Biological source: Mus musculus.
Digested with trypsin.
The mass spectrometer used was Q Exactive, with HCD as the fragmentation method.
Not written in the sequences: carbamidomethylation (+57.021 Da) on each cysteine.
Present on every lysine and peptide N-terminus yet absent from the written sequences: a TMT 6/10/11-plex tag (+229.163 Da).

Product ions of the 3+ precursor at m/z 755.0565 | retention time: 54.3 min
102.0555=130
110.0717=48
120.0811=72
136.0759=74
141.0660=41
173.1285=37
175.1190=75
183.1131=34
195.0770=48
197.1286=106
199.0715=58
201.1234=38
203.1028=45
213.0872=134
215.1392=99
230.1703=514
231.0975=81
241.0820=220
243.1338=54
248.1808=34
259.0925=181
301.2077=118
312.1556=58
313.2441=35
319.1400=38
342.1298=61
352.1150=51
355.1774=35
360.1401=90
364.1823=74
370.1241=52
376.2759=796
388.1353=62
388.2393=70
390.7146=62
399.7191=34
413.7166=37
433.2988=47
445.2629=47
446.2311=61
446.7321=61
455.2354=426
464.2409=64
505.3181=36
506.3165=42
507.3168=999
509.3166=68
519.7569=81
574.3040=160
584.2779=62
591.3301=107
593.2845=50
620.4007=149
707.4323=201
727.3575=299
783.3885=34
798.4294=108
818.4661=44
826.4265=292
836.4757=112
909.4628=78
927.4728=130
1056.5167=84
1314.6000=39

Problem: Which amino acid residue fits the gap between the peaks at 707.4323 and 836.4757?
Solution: For a gap of 129.0434, the match is glutamate (E), with residue mass 129.0426.

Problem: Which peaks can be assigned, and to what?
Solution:
- y1+, 376.2759
- y2+, 507.3168
- y3+, 620.4007
- y4+, 707.4323
- y5+, 836.4757
- b1+, 301.2077
- b2+, 388.2393
- b3+, 445.2629
- b4+, 574.3040
- b5+, 727.3575
- b5++, 364.1823
- b6+, 826.4265
- b6++, 413.7166
- b7+, 927.4728
- b7++, 464.2409
- b8+, 1056.5167
- b9++, 593.2845
- b10+, 1314.6000
- y5-H2O+, 818.4661
- b5-H2O++, 355.1774
- b7-H2O+, 909.4628
- b7-H2O++, 455.2354
- b8-H2O++, 519.7569
- b9-H2O++, 584.2779
- a6+, 798.4294
- internal VT-CO, 173.1285
- internal VT-H2O, 183.1131
- internal VT, 201.1234
- internal TE-CO, 203.1028
- internal TE-H2O, 213.0872
- internal EI-CO, 215.1392
- internal TE, 231.0975
- internal EE-H2O, 241.0820
- internal EI, 243.1338
- internal EE, 259.0925
- internal TEE-H2O, 342.1298
- internal TEE, 360.1401
- internal EEE-H2O, 370.1241
- internal EEE, 388.1353
- Imm-E, 102.0555
- Imm-H, 110.0717
- cleaved tag, 230.1703

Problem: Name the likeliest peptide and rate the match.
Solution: ASGEH(ox)VTEEEIESLMK
Conf.: very likely

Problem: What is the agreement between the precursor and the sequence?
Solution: Error +0.9 ppm vs. calculated m/z 755.0558.

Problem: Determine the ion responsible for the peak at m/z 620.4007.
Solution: m/z 620.4007 is identified as y3+, representing the last 3 residues (LMK), charge 1+.

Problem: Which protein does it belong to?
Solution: Troponin C, skeletal muscle (Tnnc2, P20801), residues 122 to 137.